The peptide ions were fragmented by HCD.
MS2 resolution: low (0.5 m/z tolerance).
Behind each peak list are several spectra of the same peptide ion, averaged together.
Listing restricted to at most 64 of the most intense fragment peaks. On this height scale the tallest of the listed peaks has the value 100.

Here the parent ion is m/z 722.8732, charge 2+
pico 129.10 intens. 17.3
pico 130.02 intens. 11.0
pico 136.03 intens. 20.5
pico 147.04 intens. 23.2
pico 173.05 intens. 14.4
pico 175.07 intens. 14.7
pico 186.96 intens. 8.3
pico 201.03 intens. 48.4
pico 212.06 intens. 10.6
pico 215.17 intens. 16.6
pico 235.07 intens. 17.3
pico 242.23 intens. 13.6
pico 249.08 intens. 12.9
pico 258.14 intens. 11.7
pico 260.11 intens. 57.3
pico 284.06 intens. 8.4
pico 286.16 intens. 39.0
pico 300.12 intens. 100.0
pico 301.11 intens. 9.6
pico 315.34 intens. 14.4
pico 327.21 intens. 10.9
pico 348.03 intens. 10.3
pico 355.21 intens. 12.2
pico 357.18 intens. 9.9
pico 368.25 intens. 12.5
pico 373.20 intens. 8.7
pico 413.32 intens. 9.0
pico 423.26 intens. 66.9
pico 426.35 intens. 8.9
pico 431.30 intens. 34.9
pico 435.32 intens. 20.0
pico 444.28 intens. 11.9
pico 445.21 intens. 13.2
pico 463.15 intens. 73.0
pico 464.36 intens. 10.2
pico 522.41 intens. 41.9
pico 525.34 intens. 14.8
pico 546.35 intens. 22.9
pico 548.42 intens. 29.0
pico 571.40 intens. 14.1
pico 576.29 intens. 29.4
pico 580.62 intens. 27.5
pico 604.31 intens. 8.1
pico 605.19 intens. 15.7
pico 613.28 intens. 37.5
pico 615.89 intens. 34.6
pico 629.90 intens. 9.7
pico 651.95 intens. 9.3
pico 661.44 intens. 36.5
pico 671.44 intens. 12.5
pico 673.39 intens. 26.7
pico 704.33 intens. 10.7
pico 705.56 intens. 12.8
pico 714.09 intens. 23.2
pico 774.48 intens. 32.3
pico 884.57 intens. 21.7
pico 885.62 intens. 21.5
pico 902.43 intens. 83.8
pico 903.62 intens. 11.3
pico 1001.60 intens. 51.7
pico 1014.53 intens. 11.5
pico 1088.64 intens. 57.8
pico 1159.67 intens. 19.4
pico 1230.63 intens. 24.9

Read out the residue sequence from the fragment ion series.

For the precursor at m/z 722.8732 in charge state 2+, the neutral mass is 1443.732 Da.

y series | from C-terminus | start H2O + H+ (19.018):
y1 175.07: +156.05 = R
y3 431.30: +256.23 = tentatively K/Q + K/Q
y4 546.35: +115.05 = D
y5 661.44: +115.09 = D
y6 774.48: +113.04 = L/I
y7 902.43: +127.95 = K/Q
y8 1001.60: +99.17 = V
y9 1088.64: +87.04 = S
y10 1159.67: +71.03 = A
y11 1230.63: +70.96 = A
Delta (MH+ - last y): 214.11 = a gap that fits D + V, or L/I + T (order open)

We read the b series from the N-terminus, starting from a proton (1.007):
b2 215.17: +214.16 = a gap that fits D + V, or L/I + T (order open)
b3 286.16: +70.99 = A
b4 357.18: +71.02 = A
b5 444.28: +87.10 = S
b7 671.44: +227.16 = a gap that fits A + R, or K/Q + V, or L/I + N (order open)
b? 1014.53: +343.09 = residues left unassigned
Subtracting water and the last b ion from MH+: 412.20 = residues left unassigned

Putting the steps together: [gap 214.16]AASV(K/Q)LDD[gap 256.23]R. This is not a full sequence. Mass does not tell L from I, so L stands for either.

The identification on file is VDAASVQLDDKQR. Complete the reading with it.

Gap 214.16 -> VD (214.095)
Gap 256.23 -> KQ (256.154)
The peptide's calculated mass is 1443.732 Da.

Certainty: very strong, 99%
Fragment ions:
y1: 175.07
b2: 215.17
a3: 258.14
b3: 286.16
b4: 357.18
y3-H2O: 413.32
y3: 431.30
b5: 444.28
b6-H2O: 525.34
y4: 546.35
y10^2: 580.62
y11^2: 615.89
y5: 661.44
b7: 671.44
y12^2: 673.39
p-H2O^2: 714.09
y6: 774.48
y7: 902.43
y7 M+1: 903.62
y8: 1001.60
b10: 1014.53
y9: 1088.64
y10: 1159.67
y11: 1230.63